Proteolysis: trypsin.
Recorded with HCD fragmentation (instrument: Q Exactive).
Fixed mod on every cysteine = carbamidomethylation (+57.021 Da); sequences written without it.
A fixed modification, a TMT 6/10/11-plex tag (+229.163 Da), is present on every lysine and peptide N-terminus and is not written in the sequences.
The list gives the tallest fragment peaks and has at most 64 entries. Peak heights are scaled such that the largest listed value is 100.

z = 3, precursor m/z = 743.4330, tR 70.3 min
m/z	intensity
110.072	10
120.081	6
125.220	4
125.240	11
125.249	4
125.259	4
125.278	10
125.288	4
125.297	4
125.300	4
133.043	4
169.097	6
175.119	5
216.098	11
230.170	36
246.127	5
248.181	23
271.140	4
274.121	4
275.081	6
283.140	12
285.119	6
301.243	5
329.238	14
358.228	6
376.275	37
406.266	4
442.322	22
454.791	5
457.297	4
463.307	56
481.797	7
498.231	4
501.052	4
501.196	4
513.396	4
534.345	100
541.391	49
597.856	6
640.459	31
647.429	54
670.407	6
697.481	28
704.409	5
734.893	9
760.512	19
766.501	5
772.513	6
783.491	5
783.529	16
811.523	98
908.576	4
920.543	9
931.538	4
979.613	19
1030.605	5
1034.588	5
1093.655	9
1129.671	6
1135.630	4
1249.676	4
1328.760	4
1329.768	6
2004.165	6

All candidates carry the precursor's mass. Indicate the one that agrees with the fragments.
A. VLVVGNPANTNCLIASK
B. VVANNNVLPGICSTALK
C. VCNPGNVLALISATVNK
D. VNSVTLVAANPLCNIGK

Answer: A (VLVVGNPANTNCLIASK).

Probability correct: 99%
Annotation:
| m/z | ion |
|---|---|
| 534.35 | y3 |
| 811.52 | b6 |
| 463.31 | y2 |
| 647.43 | y4 |
| 541.39 | b3 |
| 376.28 | y1 |
| 230.17 | intact tag |
| 640.46 | b4 |
| 697.48 | b5 |
| 442.32 | b2 |
| 760.51 | y5 |
| 979.61 | b8 |
| 783.53 | a6 |
| 329.24 | b1 |
| 283.14 | internal-NPA |
| 216.10 | internal-NT |
| 920.54 | y6 |
| 1093.66 | b9 |
| 275.08 | internal-NC |
| 169.10 | internal-PA |
| 1034.59 | y7 |
| 246.13 | internal-CL-CO |
| 301.24 | a1 |
| 1135.63 | y8 |
| 908.58 | b7 |
| 271.14 | internal-VGN |
| 1249.68 | y9 |
| 513.40 | a3 |
| 133.04 | immonium C(cam) |
| 274.12 | internal-CL |
| 498.23 | internal-PANTN |